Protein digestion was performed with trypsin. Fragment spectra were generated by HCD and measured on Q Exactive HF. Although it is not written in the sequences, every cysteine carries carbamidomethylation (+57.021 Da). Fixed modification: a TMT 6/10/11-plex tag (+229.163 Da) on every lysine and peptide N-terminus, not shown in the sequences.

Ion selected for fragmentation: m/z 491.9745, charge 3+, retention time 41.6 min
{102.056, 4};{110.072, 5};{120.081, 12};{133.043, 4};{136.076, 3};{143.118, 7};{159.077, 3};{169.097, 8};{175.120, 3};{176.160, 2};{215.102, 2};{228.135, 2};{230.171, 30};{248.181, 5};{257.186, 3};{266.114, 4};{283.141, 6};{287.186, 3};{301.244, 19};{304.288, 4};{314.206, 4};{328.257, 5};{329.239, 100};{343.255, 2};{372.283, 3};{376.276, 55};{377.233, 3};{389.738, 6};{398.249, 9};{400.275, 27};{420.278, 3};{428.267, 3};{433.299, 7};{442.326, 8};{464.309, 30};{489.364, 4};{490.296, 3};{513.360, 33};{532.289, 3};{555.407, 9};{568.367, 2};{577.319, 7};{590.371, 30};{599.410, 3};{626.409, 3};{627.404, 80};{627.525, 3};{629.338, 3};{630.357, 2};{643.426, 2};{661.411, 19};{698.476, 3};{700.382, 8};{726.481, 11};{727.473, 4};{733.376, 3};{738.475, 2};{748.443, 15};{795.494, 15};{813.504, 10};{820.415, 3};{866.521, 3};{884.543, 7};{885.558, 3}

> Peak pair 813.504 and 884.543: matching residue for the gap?
That is a gap of 71.039, so it matches alanine (A) (residue mass 71.037).

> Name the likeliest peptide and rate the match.
  GILNVSAVDK [high]

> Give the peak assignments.
  376.276 y1
  590.371 y3
  661.411 y4
  748.443 y5
  400.275 b2
  513.360 b3
  627.404 b4
  813.504 b6
  884.543 b7
  795.494 b6-H2O
  372.283 a2
  599.410 a4
  159.077 internal SA
  215.102 internal VD
  228.135 internal LN
  230.171 intact tag

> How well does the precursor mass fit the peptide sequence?
theoretical_mz=491.9729; error=+3.3 ppm.